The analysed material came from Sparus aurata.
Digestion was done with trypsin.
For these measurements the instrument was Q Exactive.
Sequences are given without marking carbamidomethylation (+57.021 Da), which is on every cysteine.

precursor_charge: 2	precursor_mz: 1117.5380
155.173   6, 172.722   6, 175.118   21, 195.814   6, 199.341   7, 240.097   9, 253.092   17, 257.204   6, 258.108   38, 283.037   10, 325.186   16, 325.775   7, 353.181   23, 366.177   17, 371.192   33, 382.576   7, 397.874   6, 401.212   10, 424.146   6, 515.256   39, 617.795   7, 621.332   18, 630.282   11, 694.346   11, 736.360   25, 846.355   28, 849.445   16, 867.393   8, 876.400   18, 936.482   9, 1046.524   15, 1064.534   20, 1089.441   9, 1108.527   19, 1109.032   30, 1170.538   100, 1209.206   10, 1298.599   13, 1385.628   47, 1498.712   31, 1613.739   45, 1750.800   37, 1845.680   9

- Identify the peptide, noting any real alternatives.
  EQIIHDLSQPNISEDNPER, 99%

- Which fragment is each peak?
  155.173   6 ?, 172.722   6 ?, 175.118   21 y1, 195.814   6 ?, 199.341   7 ?, 240.097   9 b2-H2O, 253.092   17 HD internal, 257.204   6 ?, 258.108   38 b2, 283.037   10 ?, 325.186   16 PNI internal, 325.775   7 ?, 353.181   23 b3-H2O, 366.177   17 IHD internal, 371.192   33 b3, 382.576   7 ?, 397.874   6 ?, 401.212   10 y3, 424.146   6 ?, 515.256   39 y4, 617.795   7 ?, 621.332   18 b5, 630.282   11 y5, 694.346   11 ?, 736.360   25 b6, 846.355   28 y7, 849.445   16 b7, 867.393   8 y15-NH3^2+, 876.400   18 ?, 936.482   9 b8, 1046.524   15 b9-H2O, 1064.534   20 b9, 1089.441   9 ?, 1108.527   19 prec-H2O^2+, 1109.032   30 prec-NH3^2+, 1170.538   100 y10, 1209.206   10 ?, 1298.599   13 y11, 1385.628   47 y12, 1498.712   31 y13, 1613.739   45 y14, 1750.800   37 y15, 1845.680   9 ?

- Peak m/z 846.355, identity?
  mz=846.355; ion=y7; description=the last 7 residues (SEDNPER), charge 1+

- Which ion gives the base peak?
  m/z: 1170.538 | Ion: y10 | Description: the last 10 residues (PNISEDNPER), charge 1+

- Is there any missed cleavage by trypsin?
  Count: 0.

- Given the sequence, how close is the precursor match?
  Expected m/z 1117.5378; deviation +0.2 ppm.